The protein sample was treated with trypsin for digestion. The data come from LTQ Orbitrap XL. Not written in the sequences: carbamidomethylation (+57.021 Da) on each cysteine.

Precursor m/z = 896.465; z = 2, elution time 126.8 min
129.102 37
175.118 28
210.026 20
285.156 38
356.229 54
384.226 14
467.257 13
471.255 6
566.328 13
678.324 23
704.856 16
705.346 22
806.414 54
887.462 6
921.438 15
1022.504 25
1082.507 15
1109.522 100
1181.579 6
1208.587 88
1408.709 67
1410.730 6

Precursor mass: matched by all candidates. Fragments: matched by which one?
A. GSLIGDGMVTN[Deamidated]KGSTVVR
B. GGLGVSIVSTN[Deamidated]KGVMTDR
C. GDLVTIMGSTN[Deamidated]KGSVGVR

Pick B, GGLGVSIVSTN[Deamidated]KGVMTDR. Number of matched b and y ions: 1 for A, 12 for B and 1 for C.

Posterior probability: 0.99
Fragment annotation:
y1	175.118
y6	678.324
y7	806.414
y8	921.438
y9	1022.504
y10	1109.522
y11	1208.587
y13	1408.709
y13^2+	704.856
b4	285.156
b5	384.226
b6	471.255
b7-H2O	566.328
a5	356.229
p-H2O^2+	887.462